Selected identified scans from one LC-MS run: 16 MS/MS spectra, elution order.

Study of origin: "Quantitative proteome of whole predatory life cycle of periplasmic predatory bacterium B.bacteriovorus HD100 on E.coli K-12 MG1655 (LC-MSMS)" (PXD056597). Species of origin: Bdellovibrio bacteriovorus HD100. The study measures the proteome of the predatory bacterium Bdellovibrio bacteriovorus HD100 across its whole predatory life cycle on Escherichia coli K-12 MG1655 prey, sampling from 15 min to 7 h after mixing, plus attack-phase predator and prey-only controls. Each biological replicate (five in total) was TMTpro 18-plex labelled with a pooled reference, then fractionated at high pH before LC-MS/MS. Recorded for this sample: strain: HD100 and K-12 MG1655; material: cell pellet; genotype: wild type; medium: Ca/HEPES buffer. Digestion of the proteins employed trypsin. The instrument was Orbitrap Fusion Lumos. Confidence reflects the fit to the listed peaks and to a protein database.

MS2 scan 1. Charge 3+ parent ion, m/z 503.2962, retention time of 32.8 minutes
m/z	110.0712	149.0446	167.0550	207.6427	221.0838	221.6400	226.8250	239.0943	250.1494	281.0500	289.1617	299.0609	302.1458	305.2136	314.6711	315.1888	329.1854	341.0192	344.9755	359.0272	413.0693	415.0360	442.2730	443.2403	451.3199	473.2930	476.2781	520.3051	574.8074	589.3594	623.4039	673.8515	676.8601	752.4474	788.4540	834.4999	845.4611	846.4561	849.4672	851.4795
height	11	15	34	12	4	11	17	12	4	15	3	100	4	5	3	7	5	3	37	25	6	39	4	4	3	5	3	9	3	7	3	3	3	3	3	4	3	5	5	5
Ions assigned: 451.3199 y1 +K[TMTpro], 623.4039 y3 +AT, 752.4474 y4 +E, 520.3051 b3 +[TMTpro]-GAS, 329.1854 b4^2 +H, 443.2403 b6^2 +VE, 110.0712 imm H, 305.2136 whole tag
Sequence: [TMTpro]-GASHVEATK[TMTpro] (prob. 0.90)
Source protein: Excinuclease ABC subunit C (uvrC, Q6MR45); Location: 140-148; Order not fixed by the main ion series: G1-S3, A7-T8

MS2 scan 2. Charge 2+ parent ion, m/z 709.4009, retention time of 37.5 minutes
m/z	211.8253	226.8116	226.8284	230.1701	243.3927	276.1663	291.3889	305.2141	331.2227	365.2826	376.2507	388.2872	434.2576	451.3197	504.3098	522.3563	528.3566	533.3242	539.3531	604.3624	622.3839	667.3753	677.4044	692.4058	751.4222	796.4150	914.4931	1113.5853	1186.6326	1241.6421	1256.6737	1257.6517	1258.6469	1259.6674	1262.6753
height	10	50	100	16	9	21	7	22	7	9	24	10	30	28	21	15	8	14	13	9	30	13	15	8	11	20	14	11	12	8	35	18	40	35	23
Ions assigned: 451.3197 y1 +K[TMTpro], 622.3839 y3 +GN, 751.4222 y4 +E, 914.4931 y5 +Y, 376.2507 b1 +[TMTpro]-A, 504.3098 b2 +Q, 667.3753 b3 +Y, 796.4150 b4 +E, 305.2141 whole tag
Sequence: [TMTpro]-AQYEGNK[TMTpro] (prob. 0.98)
Source protein: Putative hemagglutinin/hemolysin-related protein (Bd2292, Q6MKU0); Location: 781-787; Order not fixed by the main ion series: G5-N6

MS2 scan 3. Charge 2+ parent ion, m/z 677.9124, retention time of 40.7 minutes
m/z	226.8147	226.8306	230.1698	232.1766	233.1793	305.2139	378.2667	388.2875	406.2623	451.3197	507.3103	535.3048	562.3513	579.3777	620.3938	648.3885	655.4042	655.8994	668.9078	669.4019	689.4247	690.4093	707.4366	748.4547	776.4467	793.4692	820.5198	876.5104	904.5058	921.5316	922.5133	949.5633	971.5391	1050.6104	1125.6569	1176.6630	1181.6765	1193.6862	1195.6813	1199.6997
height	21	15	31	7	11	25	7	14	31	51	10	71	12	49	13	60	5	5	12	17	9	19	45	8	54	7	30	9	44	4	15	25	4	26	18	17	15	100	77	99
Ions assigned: 451.3197 y1 +K[TMTpro], 579.3777 y2 +Q, 707.4366 y4 +GA, 820.5198 y5 +L, 949.5633 y6 +E, 406.2623 b1 +[TMTpro]-T, 535.3048 b2 +E, 648.3885 b3 +L, 776.4467 b5 +GA, 904.5058 b6 +Q, 562.3513 y2-NH3, 689.4247 y4-H2O, 690.4093 y4-NH3, 378.2667 a1, 507.3103 a2, 620.3938 a3, 748.4547 a5, 876.5104 a6, 668.9078 precursor-H2O^2, 669.4019 precursor-NH3^2, 305.2139 whole tag
Sequence: [TMTpro]-TELGAQK[TMTpro] (prob. 0.98)
Source protein: tRNA dimethylallyltransferase (miaA, A0A162G420); Location: 133-139; Order not fixed by the main ion series: G4-A5

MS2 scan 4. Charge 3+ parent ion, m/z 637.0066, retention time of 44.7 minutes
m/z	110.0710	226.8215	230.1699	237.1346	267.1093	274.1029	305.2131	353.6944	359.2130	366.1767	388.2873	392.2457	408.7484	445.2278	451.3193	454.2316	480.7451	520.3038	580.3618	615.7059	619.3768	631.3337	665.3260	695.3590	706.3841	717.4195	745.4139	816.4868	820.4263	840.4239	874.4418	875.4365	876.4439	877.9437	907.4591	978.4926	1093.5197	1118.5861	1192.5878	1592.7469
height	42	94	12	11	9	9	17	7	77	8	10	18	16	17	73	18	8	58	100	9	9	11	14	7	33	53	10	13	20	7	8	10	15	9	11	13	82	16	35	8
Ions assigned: 451.3193 y1 +K[TMTpro], 580.3618 y2 +E, 717.4195 y3 +H, 359.2130 y3^2, 816.4868 y4 +V, 408.7484 y4^2, 695.3590 y9^2, 392.2457 b1 +[TMTpro]-S, 520.3038 b2 +Q, 706.3841 b3 +W, 820.4263 b4 +N, 907.4591 b5 +S, 978.4926 b6 +A, 1093.5197 b7 +D, 1192.5878 b8 +V, 665.3260 b9^2 +H, 631.3337 precursor-NH3^3, 237.1346 int VH, 267.1093 int HE, 274.1029 int SAD, 366.1767 int VHE, 110.0710 imm H, 305.2131 whole tag
Sequence: [TMTpro]-SQWNSADVHEK[TMTpro] (prob. 0.99)
Source protein: Putative glycosyl transferase (Bd1739, Q6MM99); Location: 168-178; Order not fixed by the main ion series: none

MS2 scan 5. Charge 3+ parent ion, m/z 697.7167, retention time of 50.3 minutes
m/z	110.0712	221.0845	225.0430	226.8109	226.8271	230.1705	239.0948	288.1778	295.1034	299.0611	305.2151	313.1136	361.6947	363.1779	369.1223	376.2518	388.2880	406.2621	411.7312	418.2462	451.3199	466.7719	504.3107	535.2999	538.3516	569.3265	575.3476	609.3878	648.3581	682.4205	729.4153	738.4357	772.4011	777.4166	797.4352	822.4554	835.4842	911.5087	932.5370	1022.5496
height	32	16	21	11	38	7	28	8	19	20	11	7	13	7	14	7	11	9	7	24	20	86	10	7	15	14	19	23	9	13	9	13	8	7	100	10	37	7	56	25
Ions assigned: 451.3199 y1 +K[TMTpro], 538.3516 y2 +S, 609.3878 y3 +A, 738.4357 y4 +E, 835.4842 y5 +P, 418.2462 y5^2, 932.5370 y6 +P, 466.7719 y6^2, 535.2999 y7^2 +H, 406.2621 b1 +[TMTpro]-T, 569.3265 b2 +Y, 797.4352 b4 +ID, 1022.5496 b6 +PQ, 363.1779 int PQH, 110.0712 imm H, 305.2151 whole tag
Sequence: [TMTpro]-TYIDPQHPPEASK[TMTpro] (prob. 0.99)
Source protein: Glutathione-regulated K+ efflux antiporter (Bd0658, Q6MQ29); Location: 638-650; Order not fixed by the main ion series: I3-D4, P5-Q6

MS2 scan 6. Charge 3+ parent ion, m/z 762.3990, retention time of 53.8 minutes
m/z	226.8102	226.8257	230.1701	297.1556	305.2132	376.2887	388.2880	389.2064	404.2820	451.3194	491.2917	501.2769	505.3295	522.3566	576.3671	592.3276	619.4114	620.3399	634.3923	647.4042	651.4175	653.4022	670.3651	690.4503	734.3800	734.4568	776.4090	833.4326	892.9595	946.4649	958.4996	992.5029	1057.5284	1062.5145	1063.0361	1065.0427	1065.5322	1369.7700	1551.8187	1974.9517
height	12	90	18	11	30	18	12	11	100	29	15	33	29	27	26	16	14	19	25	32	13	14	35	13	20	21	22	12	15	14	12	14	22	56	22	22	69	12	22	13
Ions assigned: 501.2769 y4, 670.3651 y8^2, 1551.8187 y10 +PD, 776.4090 y10^2, 833.4326 y11^2 +N, 491.2917 b1 +[TMTpro]-W, 620.3399 b2 +E, 734.3800 b3 +N, 946.4649 b5 +PD, 892.9595 b9^2, 305.2132 whole tag
Sequence: [TMTpro]-WENPDNYEK[TMTpro]PQTR (prob. 0.90)
Source protein: Serin protease (Bd2428, Q6MKG5); Location: 732-744; Order not fixed by the main ion series: P4-D5, N6-K9, P10-R13

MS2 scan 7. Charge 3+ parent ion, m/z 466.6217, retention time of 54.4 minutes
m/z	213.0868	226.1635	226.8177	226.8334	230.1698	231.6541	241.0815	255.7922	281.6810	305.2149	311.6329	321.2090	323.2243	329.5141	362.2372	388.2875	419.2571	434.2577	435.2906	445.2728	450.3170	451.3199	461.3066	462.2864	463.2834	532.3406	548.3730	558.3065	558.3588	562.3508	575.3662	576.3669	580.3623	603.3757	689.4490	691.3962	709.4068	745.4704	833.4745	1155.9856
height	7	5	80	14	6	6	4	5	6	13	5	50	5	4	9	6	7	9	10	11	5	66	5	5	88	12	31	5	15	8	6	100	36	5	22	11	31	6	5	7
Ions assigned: 451.3199 y1 +K[TMTpro], 226.1635 y1^2, 580.3623 y2 +E, 709.4068 y3 +E, 362.2372 b1 +[TMTpro]-G, 463.2834 b2 +T, 576.3669 b3 +I, 689.4490 b4 +I, 562.3508 y2-H2O, 281.6810 y2-H2O^2, 691.3962 y3-H2O, 445.2728 b2-H2O, 558.3588 b3-H2O, 435.2906 a2, 548.3730 a3, 305.2149 whole tag
Sequence: [TMTpro]-GTIIEEK[TMTpro] (prob. 0.98)
Source protein: TPR-domain containing protein (Bd0126, Q6MRG0); Location: 204-210; Order not fixed by the main ion series: none

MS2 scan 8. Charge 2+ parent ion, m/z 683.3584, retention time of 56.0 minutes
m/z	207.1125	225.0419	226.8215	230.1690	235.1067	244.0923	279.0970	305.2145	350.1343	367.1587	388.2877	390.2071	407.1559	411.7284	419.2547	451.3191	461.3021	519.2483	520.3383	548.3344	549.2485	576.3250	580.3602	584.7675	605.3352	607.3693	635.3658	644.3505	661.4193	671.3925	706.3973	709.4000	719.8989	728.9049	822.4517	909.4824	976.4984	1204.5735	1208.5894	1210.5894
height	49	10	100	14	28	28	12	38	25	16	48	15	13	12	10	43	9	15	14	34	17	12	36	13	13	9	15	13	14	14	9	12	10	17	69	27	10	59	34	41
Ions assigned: 390.2071 y3 +SQR, 519.2483 y4 +E, 419.2547 b1 +[TMTpro]-N, 605.3352 b2 +W, 976.4984 b5 +LEE, 305.2145 whole tag
Sequence: [TMTpro]-NWLEESQR (prob. 0.90)
Source protein: Divalent cation tolerance protein (cutA, Q6MP83); Location: 97-104; Order not fixed by the main ion series: L3-E4, S6-R8

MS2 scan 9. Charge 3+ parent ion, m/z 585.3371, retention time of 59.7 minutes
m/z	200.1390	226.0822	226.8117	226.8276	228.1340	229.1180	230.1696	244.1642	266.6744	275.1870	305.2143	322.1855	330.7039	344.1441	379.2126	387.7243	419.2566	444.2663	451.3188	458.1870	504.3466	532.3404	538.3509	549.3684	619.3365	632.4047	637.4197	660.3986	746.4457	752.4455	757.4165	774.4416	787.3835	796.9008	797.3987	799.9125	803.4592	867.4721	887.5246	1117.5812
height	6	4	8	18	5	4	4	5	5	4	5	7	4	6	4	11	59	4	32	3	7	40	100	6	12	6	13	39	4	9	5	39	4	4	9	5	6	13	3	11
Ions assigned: 451.3188 y1 +K[TMTpro], 538.3509 y2 +S, 637.4197 y3 +V, 752.4455 y4 +D, 867.4721 y5 +D, 419.2566 b1 +[TMTpro]-N, 532.3404 b2 +L, 660.3986 b3 +Q, 774.4416 b4 +N, 887.5246 b5 +L, 1117.5812 b7 +DD, 757.4165 b4-NH3, 504.3466 a2, 632.4047 a3, 746.4457 a4, 200.1390 int NL-CO, 228.1340 int NL, 229.1180 int LD, 344.1441 int LDD, 458.1870 int NLDD, 305.2143 whole tag
Sequence: [TMTpro]-NLQNLDDVSK[TMTpro] (prob. 0.99)
Source protein: Peptidase C39-like domain-containing protein (Bd1053, Q6MP16); Location: 199-208; Order not fixed by the main ion series: none

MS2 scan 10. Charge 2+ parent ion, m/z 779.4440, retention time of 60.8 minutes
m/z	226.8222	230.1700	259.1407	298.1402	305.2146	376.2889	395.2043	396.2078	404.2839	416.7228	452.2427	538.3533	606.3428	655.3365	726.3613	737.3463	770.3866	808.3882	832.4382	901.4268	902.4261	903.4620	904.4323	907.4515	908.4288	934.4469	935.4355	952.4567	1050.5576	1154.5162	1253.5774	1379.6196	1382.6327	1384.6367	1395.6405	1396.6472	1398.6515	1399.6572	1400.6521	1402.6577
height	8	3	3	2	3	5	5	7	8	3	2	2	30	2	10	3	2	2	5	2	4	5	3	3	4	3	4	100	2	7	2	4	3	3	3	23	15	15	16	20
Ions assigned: 538.3533 y2 +SK[TMTpro], 737.3463 b4, 808.3882 b5 +A, 907.4515 b6 +V, 305.2146 whole tag
Sequence: [TMTpro]-GEMDAVISK[TMTpro] (prob. 0.90)
Source protein: Gliding motility protein (B9G79_07330, A0A1Z3N7G1); Location: 71-79; Order not fixed by the main ion series: G1-D4, S8-K9

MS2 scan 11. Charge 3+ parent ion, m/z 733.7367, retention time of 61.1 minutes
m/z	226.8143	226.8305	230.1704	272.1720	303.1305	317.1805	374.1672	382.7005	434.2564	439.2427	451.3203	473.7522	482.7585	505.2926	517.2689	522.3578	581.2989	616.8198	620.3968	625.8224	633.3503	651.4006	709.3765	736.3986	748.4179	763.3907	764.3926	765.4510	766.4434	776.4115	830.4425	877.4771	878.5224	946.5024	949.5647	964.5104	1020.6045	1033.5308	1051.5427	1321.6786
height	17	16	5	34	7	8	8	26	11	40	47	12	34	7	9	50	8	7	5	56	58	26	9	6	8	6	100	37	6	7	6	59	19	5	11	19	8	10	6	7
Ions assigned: 451.3203 y1 +K[TMTpro], 522.3578 y2 +A, 651.4006 y3 +E, 765.4510 y4 +N, 878.5224 y5 +L, 949.5647 y6 +A, 1020.6045 y7 +A, 434.2564 b1 +[TMTpro]-E, 505.2926 b2 +A, 633.3503 b3 +Q, 764.3926 b4 +M, 877.4771 b5 +I, 964.5104 b6 +S, 1051.5427 b7 +S, 1321.6786 b10 +QAA, 748.4179 y4-NH3, 946.5024 b6-H2O, 1033.5308 b7-H2O, 736.3986 a4, 303.1305 int SSQ, 374.1672 int SSQA
Sequence: [TMTpro]-EAQMISSQAALNEAK[TMTpro] (prob. 0.99)
Source protein: Uncharacterized protein (Bd3261, Q6MIA5); Location: 158-172; Order not fixed by the main ion series: none

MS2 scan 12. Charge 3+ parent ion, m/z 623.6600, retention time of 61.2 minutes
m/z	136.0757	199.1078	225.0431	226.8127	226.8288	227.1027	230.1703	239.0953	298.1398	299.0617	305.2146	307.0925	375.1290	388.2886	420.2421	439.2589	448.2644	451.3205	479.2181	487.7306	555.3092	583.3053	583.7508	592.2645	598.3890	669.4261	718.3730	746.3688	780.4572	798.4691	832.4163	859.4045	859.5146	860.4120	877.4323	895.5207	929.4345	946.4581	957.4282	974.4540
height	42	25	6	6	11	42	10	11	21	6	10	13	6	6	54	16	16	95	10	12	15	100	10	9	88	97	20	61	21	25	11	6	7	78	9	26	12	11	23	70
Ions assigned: 451.3205 y1 +K[TMTpro], 598.3890 y2 +F, 669.4261 y3 +A, 798.4691 y4 +E, 895.5207 y5 +P, 448.2644 y5^2, 420.2421 b1 +[TMTpro]-D, 583.3053 b2 +Y, 746.3688 b3 +Y, 860.4120 b4 +N, 974.4540 b5 +N, 780.4572 y4-H2O, 439.2589 y5-H2O^2, 957.4282 b5-NH3, 555.3092 a2, 718.3730 a3, 832.4163 a4, 946.4581 a5, 199.1078 int PE-CO, 227.1027 int PE, 298.1398 int PEA, 136.0757 imm Y, 305.2146 whole tag
Sequence: [TMTpro]-DYYNNPEAFK[TMTpro] (prob. 0.99)
Source protein: AMP-ligase (Bd3151, Q6MIK4); Location: 649-658; Order not fixed by the main ion series: none

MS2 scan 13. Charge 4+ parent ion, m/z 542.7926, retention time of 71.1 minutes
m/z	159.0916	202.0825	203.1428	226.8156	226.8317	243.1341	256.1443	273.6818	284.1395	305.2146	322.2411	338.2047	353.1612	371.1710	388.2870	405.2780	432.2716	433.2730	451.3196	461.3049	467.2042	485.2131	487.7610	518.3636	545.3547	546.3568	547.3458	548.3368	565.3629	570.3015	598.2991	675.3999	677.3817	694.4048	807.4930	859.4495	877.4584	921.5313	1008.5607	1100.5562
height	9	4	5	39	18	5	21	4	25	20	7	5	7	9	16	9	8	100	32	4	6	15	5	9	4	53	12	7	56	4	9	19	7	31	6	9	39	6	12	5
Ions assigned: 451.3196 y1 +K[TMTpro], 565.3629 y2 +N, 694.4048 y3 +E, 807.4930 y4 +I, 921.5313 y5 +N, 1008.5607 y6 +S, 433.2730 b1 +[TMTpro]-Q, 546.3568 b2 +L, 675.3999 b3 +E, 877.4584 b5 +SD, 548.3368 y2-NH3, 677.3817 y3-NH3, 859.4495 b5-H2O, 405.2780 a1, 518.3636 a2, 202.0825 int SN, 243.1341 int LE, 256.1443 int PW-CO, 284.1395 int PW, 353.1612 int PWS-H2O, 371.1710 int PWS, 485.2131 int PWSN, 598.2991 int PWSNI, 159.0916 imm W, 305.2146 whole tag
Sequence: [TMTpro]-QLESDPWSNIENK[TMTpro] (prob. 0.99)
Source protein: Small ribosomal subunit protein bS1 (rpsA, Q6MP05); Location: 468-480; Order not fixed by the main ion series: S4-D5, P6-W7

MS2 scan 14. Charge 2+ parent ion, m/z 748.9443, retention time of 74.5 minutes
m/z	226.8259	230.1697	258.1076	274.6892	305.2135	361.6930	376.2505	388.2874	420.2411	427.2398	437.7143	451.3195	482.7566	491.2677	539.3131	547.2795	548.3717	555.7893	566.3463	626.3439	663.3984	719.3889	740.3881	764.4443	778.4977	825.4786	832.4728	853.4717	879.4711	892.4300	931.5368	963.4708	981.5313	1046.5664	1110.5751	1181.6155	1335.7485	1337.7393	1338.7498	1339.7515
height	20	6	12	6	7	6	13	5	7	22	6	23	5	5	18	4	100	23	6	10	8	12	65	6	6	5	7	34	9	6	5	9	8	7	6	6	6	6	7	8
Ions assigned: 451.3195 y1 +K[TMTpro], 566.3463 y2 +D, 778.4977 y4 +LV, 420.2411 b1 +[TMTpro]-D, 719.3889 b4 +LAD, 832.4728 b5 +L, 931.5368 b6 +V, 1046.5664 b7 +D, 305.2135 whole tag
Sequence: [TMTpro]-DLADLVDK[TMTpro] (prob. 0.90)
Source protein: General secretion pathway protein D (gspD, Q6MMM9); Location: 277-284; Order not fixed by the main ion series: L2-D4
Likely also present: [TMTpro]-AYSNLQEALADTDPK[TMTpro] (3+), giving 539.3131 b2, 548.3717 y2, 626.3439 b3, 663.3984 y3, 740.3881 b4, 764.4443 y4, 853.4717 b5, 879.4711 y5, 981.5313 b6, 1110.5751 b7, 1181.6155 b8

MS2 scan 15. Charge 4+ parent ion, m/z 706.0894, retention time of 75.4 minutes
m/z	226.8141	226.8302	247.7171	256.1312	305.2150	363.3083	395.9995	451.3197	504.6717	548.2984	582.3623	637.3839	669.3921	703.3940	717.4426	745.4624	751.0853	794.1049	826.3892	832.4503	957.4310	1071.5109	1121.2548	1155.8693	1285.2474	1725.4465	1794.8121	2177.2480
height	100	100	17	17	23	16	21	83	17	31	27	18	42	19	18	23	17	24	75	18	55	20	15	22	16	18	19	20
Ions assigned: 451.3197 y1 +K[TMTpro], 582.3623 y2 +M, 669.3921 y3 +S, 832.4503 y4 +Y, 548.2984 b2 +[TMTpro]-NE, 826.3892 b4 +YD, 957.4310 b5 +M, 305.2150 whole tag
Sequence: [TMTpro]-NEYDMLMSNDGAATATYSMK[TMTpro] (prob. 0.90)
Source protein: Uncharacterized protein (Bd1320, Q6MND8); Location: 84-103; Order not fixed by the main ion series: N1-E2, Y3-D4, L6-T16

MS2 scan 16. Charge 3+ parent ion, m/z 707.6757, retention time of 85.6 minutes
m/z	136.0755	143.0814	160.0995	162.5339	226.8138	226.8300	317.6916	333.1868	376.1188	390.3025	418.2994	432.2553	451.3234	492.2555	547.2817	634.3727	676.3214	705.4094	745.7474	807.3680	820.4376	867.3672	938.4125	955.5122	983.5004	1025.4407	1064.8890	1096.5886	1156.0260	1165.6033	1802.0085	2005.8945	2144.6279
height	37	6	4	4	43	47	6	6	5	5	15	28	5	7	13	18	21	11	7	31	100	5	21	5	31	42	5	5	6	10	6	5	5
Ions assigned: 333.1868 y3 +ASR, 432.2553 y4 +V, 547.2817 y5 +D, 676.3214 y6 +E, 807.3680 y7 +M, 938.4125 y8 +M, 1025.4407 y9 +S, 418.2994 b1 +[TMTpro]-I, 634.3727 b3 +SE, 705.4094 b4 +A, 820.4376 b5 +D, 983.5004 b6 +Y, 1096.5886 b7 +L, 1165.6033 b8-H2O, 390.3025 a1, 955.5122 a6, 376.1188 int MED, 136.0755 imm Y
Sequence: [TMTpro]-ISEADYLSMMEDVASR (prob. 0.99)
Source protein: Type I restriction enzyme endonuclease subunit (hsdR, Q6MH63); Location: 948-963; Order not fixed by the main ion series: S2-E3, A14-R16